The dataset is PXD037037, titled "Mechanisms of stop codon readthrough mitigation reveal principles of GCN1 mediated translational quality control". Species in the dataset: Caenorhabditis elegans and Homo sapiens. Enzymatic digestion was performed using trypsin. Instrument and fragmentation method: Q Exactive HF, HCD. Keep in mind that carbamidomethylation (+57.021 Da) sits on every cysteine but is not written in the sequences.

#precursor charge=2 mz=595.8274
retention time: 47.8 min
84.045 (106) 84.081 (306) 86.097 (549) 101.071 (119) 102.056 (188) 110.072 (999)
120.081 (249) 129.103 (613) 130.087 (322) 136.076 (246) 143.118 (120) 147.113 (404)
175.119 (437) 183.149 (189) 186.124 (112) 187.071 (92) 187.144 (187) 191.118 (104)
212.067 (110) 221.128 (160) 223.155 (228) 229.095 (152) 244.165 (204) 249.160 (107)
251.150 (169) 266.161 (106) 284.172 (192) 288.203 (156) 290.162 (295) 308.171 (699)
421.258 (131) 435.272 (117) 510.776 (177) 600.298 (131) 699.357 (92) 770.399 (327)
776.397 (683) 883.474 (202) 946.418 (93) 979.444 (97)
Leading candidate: GIHIAVGQMHK, confident
PTMs: none
Theoretical neutral mass: 1189.6390 Da
Bond coverage: 7 of 10
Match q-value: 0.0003
Observed mass: 1189.640 Da
Fragment assignments: 84.045 Imm-Q-NH3, 84.081 Imm-K-NH3, 86.097 Imm-L/I, 101.071 Imm-Q, 110.072 Imm-H, 129.103 y1-H2O, 130.087 y1-NH3, 143.118 a2, 147.113 y1, 223.155 internal-IH-CO, 251.150 internal-IH, 266.161 y2-H2O, 284.172 y2, 290.162 b3-H2O, 308.171 b3, 421.258 b4, 435.272 internal-IHIA, 510.776 y9++, 600.298 y5, 699.357 y6, 770.399 y7, 883.474 y8